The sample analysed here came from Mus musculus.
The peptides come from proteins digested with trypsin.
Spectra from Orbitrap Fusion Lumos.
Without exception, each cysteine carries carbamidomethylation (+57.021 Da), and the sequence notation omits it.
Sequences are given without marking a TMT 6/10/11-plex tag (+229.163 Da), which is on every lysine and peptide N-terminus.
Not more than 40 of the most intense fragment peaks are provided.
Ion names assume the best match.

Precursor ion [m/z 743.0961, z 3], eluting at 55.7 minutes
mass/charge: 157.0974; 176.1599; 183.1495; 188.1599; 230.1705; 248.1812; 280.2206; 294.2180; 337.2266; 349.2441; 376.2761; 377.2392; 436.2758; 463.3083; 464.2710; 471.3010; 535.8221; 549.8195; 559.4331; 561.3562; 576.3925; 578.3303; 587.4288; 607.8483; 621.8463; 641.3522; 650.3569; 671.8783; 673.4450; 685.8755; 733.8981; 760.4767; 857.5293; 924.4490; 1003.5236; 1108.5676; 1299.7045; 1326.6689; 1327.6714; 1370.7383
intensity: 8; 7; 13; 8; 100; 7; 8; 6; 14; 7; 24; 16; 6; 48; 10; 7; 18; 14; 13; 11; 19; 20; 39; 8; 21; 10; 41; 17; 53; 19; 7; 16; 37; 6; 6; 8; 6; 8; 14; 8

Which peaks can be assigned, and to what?
y1 +K 376.2761, y2 +S 463.3083, y3 +L 576.3925, y4 +P 673.4450, y4^2 337.2266, y5 +S 760.4767, y6 +P 857.5293, b1 +K 587.4288, b1^2 294.2180, b6^2 549.8195, b7^2 +G 578.3303, b8^2 +S 621.8463, b9 +G 1299.7045, b9^2 650.3569, b10 +A 1370.7383, b10^2 685.8755, b9-18^2 641.3522, a1 559.4331, cleaved tag 230.1705

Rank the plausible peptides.
KPGNNEGSGAPSPLSK, probability 0.99